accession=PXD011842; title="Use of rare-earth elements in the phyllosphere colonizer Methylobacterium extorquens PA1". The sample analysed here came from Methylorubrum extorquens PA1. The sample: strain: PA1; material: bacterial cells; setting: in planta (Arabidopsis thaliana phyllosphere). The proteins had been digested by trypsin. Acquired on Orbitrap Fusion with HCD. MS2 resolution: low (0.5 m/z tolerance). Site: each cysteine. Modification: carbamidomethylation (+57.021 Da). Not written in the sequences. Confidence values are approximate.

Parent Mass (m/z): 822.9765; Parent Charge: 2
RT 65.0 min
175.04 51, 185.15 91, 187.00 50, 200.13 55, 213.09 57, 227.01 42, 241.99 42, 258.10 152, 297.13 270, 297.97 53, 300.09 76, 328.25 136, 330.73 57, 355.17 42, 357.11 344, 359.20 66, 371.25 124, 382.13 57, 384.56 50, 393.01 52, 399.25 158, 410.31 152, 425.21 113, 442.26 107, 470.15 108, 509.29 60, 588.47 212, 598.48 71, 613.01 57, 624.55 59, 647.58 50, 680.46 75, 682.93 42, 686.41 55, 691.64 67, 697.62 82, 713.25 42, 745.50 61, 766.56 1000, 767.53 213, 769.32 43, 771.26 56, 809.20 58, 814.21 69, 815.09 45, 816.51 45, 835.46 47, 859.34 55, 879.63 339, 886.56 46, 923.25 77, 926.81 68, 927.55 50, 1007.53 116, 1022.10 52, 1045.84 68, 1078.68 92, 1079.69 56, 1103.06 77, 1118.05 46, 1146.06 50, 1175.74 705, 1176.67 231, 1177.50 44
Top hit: VIDAAPAQLPAPAAIAR [0.99]
Modified residues: none; Precursor mass error: +1.6 ppm; Share of listed intensity explained: 56%; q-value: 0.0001; Order not fixed by the main ion series: V1-I2, P10-A11, P12-A14, I15-A16
Matched peaks: [(175.04, "y1"), (185.15, "a2"), (213.09, "b2"), (328.25, "b3"), (359.20, "y3"), (371.25, "a4"), (399.25, "b4"), (442.26, "a5"), (470.15, "b5"), (588.47, "y12 2+"), (598.48, "y6"), (766.56, "y8"), (767.53, "y8 M+1"), (814.21, "parent-H2O 2+"), (879.63, "y9"), (1007.53, "y10"), (1078.68, "y11"), (1079.69, "y11 M+1"), (1175.74, "y12"), (1176.67, "y12 M+1")]